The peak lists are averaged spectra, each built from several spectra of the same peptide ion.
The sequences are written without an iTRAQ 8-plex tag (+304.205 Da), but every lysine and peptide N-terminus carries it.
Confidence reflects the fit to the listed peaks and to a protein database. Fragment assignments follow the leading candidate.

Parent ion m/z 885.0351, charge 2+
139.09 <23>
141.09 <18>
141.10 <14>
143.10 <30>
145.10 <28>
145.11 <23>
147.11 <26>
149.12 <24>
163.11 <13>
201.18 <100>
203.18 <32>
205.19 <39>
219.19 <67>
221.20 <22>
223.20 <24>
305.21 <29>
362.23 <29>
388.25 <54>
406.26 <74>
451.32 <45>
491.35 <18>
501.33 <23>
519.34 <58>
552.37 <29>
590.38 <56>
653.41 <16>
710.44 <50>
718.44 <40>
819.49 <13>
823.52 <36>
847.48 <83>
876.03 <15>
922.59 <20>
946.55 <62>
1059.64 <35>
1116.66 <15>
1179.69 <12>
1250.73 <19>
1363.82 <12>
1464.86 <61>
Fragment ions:
y1	451.32
y2	552.37
y3	653.41
y4	710.44
y5	823.52
y6	922.59
y8	1179.69
y9	1250.73
y10	1363.82
b1	406.26
b2	519.34
b3	590.38
b4	718.44
b5	847.48
b6	946.55
b7	1059.64
b8	1116.66
b2-H2O	501.33
a2	491.35
a5	819.49
parent-H2O^2	876.03
whole tag	305.21
Sequence: TLAQEVLGTTK, 99%
Modified residues: only the fixed ones | Calculated mass: 1768.0556 Da | Share of listed intensity explained: 55% | Bonds covered: 10 of 10 | Taxon: Escherichia coli

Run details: The sample originates from Escherichia coli. Fragmentation: HCD.